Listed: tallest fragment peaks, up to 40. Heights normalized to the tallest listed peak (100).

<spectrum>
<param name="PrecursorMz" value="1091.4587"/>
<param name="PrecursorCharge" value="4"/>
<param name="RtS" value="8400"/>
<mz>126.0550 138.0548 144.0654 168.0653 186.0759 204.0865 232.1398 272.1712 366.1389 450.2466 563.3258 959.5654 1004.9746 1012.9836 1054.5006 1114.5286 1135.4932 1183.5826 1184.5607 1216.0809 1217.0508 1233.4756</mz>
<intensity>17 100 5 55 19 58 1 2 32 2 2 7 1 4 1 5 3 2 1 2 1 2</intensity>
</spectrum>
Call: SSC(+57.02)GKENTSDPSLVIAFGR plus an N-glycan near 2337 Da; its composition is open, taking the precursor as the M+1 isotope peak
Conf.: very likely, 90%
Explained peaks:
ox HexNAc fragment 138.0548
ox HexNAc fragment 144.0654
ox HexNAc-2H2O 168.0653
ox HexNAc-H2O 186.0759
ox HexNAc 204.0865
y2 232.1398
ox HexHexNAc 366.1389
y4 450.2466
y5 563.3258
y9 959.5654
Y0^2 1012.9836
Y1^2 1114.5286
Y2^2 1216.0809
b12-NH3 1233.4756

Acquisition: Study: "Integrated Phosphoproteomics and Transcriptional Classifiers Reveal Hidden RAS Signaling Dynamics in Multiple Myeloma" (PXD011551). The biological source of the sample is Homo sapiens. Sample conditions: health: multiple myeloma; strain: AMO-1; extract: phosphopeptide enrichment (Fe3+-IMAC). Proteolytic enzyme: trypsin. The instrument was Q Exactive Plus, and the fragmentation method was HCD.